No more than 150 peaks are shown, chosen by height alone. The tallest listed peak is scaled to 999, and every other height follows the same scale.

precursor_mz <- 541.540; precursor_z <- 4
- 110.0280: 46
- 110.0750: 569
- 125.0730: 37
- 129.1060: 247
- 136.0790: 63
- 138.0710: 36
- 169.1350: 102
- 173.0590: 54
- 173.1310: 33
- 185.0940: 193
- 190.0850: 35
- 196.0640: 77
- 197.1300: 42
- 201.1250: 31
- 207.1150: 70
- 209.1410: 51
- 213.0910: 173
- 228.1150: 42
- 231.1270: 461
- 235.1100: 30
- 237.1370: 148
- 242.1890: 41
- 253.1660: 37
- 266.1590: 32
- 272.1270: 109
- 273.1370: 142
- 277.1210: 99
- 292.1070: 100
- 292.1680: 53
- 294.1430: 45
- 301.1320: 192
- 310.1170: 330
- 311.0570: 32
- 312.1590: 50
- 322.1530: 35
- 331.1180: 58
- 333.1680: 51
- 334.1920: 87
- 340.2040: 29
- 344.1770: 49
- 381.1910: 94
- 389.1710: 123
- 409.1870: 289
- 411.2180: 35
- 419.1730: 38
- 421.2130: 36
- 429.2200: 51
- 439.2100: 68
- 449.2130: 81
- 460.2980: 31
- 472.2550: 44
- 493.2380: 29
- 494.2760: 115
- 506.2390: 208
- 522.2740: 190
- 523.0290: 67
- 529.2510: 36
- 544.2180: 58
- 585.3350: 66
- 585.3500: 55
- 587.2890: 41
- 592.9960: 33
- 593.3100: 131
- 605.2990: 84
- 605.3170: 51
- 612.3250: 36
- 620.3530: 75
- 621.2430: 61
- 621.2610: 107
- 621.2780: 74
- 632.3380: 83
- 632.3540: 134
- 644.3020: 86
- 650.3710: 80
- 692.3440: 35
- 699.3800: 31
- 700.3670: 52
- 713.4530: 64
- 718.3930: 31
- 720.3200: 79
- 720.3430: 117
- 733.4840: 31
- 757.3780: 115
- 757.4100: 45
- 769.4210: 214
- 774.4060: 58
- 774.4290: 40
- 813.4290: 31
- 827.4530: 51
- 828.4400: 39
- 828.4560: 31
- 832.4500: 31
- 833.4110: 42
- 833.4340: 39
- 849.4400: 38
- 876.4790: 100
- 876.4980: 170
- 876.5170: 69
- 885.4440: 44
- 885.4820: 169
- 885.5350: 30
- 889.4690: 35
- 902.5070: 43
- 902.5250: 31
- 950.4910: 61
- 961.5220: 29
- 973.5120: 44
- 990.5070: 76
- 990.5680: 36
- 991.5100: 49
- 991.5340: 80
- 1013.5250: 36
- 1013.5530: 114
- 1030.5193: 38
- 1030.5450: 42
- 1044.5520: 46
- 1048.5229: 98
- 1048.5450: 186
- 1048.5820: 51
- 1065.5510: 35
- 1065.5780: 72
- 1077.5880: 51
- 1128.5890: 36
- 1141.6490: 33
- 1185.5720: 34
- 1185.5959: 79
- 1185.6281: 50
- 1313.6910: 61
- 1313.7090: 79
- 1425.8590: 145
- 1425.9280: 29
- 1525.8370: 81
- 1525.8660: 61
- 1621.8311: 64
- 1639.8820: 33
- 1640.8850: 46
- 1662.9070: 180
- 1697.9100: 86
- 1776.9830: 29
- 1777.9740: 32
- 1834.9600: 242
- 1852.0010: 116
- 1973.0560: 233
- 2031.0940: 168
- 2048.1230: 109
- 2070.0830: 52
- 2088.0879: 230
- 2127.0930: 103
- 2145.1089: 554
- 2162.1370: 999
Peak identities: 190.0850 (y2) | 774.4060 (y7) | 902.5070 (y8) | 1065.5780 (y9) | 1852.0010 (y16) | 2048.1230 (y18) | 213.0910 (b2) | 312.1590 (b3) | 449.2130 (b4) | 506.2390 (b5) | 621.2610 (b6) | 720.3200 (b7) | 833.4110 (b8) | 961.5220 (b9) | 421.2130 (b11^3) | 620.3530 (b16^3) | 2088.0879 (b18) | 1044.5520 (b18^2) | 173.0590 (y2-NH3) | 644.3020 (y6-NH3) | 322.1530 (y6-H2O^2) | 757.3780 (y7-NH3) | 885.4820 (y8-NH3) | 1048.5450 (y9-NH3) | 1185.5959 (y10-NH3) | 593.3100 (y10-NH3^2) | 1313.6910 (y11-NH3) | 1525.8370 (y13-NH3) | 1639.8820 (y14-H2O) | 1697.9100 (y15-NH3) | 849.4400 (y15-NH3^2) | 1834.9600 (y16-NH3) | 2031.0940 (y18-NH3) | 294.1430 (b3-H2O) | 472.2550 (b9-H2O^2) | 1640.8850 (b14-H2O) | 2070.0830 (b18-H2O) | 185.0940 (a2) | 692.3440 (a7) | 272.1270 (GDV internal) | 310.1170 (HGD internal) | 334.1920 (PVH internal) | 409.1870 (VHGD internal) | 429.2200 (KHY internal) | 605.2990 (PVHGDV internal)
Sequences that fit: {"DPVHGDVIKHYKIRSLDNG": 0.99}
Molecular formula: C95H151N29O29
Calculated mass: 2162.1232 Da
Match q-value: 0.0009
Protein's organism: Homo sapiens
Residues whose order the peaks leave open: I13-L16

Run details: Organism of origin: Homo sapiens. Conditions of this sample: run type: fraction series; strain: IHW09100; material: HLA-homozygous B lymphoblastoid cells; medium: RPMI with 15% fetal bovine serum and sodium pyruvate; extract: HLA-DQ-bound peptides (SPVL3 antibody affinity eluate); fraction: RP-HPLC fraction 19. Peptides analyzed as is, no protease digest. MS used: TripleTOF 5600.